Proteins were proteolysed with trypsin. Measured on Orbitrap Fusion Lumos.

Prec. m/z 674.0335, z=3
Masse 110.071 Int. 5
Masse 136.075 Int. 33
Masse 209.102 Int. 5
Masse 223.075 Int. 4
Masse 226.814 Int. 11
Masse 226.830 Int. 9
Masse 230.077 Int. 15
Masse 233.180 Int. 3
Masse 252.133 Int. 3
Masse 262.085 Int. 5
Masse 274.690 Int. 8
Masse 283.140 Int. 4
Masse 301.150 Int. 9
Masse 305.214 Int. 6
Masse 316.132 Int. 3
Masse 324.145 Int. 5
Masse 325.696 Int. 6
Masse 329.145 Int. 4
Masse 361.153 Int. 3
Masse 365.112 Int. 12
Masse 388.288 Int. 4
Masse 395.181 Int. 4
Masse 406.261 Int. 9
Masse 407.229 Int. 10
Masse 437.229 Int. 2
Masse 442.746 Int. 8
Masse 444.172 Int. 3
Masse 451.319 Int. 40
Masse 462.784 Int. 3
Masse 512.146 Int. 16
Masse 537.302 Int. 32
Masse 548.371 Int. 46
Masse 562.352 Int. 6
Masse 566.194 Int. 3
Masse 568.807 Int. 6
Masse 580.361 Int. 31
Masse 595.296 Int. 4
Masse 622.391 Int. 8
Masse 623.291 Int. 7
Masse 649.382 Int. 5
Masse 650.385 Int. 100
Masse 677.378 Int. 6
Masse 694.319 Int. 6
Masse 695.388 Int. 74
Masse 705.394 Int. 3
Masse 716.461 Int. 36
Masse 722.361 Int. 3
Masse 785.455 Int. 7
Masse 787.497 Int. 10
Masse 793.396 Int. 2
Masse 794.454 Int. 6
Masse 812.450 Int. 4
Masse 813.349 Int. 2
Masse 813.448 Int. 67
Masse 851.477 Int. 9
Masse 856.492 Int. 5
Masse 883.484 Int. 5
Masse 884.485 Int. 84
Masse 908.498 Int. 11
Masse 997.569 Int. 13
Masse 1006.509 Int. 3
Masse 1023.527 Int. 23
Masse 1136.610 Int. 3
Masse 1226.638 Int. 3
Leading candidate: [TMTpro]-TMLYAIN[Deamidated]GGVDEK[TMTpro] (very strong, 99%)
Elemental formula: C77[13C]14H148N16[15N]4O28S | Monoisotopic mass: 2019.0844 Da | Precursor mass error: -2.8 ppm | Matched intensity: 68% | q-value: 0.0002
Labelled peaks:
Masse 110.071 Int. 5 ?
Masse 136.075 Int. 33 imm(Y)
Masse 209.102 Int. 5 ?
Masse 223.075 Int. 4 ?
Masse 226.814 Int. 11 ?
Masse 226.830 Int. 9 ?
Masse 230.077 Int. 15 int. N[Deamidated]GG
Masse 233.180 Int. 3 ?
Masse 252.133 Int. 3 ?
Masse 262.085 Int. 5 ?
Masse 274.690 Int. 8 ?
Masse 283.140 Int. 4 ?
Masse 301.150 Int. 9 ?
Masse 305.214 Int. 6 intact tag
Masse 316.132 Int. 3 ?
Masse 324.145 Int. 5 ?
Masse 325.696 Int. 6 ?
Masse 329.145 Int. 4 int. N[Deamidated]GGV
Masse 361.153 Int. 3 ?
Masse 365.112 Int. 12 ?
Masse 388.288 Int. 4 ?
Masse 395.181 Int. 4 ?
Masse 406.261 Int. 9 b1
Masse 407.229 Int. 10 ?
Masse 437.229 Int. 2 ?
Masse 442.746 Int. 8 ?
Masse 444.172 Int. 3 ?
Masse 451.319 Int. 40 y1
Masse 462.784 Int. 3 ?
Masse 512.146 Int. 16 ?
Masse 537.302 Int. 32 b2
Masse 548.371 Int. 46 ?
Masse 562.352 Int. 6 y2-H2O
Masse 566.194 Int. 3 ?
Masse 568.807 Int. 6 y8^2
Masse 580.361 Int. 31 y2
Masse 595.296 Int. 4 ?
Masse 622.391 Int. 8 a3
Masse 623.291 Int. 7 ?
Masse 649.382 Int. 5 ?
Masse 650.385 Int. 100 b3
Masse 677.378 Int. 6 y3-H2O
Masse 694.319 Int. 6 ?
Masse 695.388 Int. 74 y3
Masse 705.394 Int. 3 ?
Masse 716.461 Int. 36 ?
Masse 722.361 Int. 3 ?
Masse 785.455 Int. 7 a4
Masse 787.497 Int. 10 ?
Masse 793.396 Int. 2 ?
Masse 794.454 Int. 6 y4
Masse 812.450 Int. 4 ?
Masse 813.349 Int. 2 ?
Masse 813.448 Int. 67 b4
Masse 851.477 Int. 9 y5
Masse 856.492 Int. 5 a5
Masse 883.484 Int. 5 ?
Masse 884.485 Int. 84 b5
Masse 908.498 Int. 11 y6
Masse 997.569 Int. 13 b6
Masse 1006.509 Int. 3 ?
Masse 1023.527 Int. 23 y7
Masse 1136.610 Int. 3 y8
Masse 1226.638 Int. 3 b9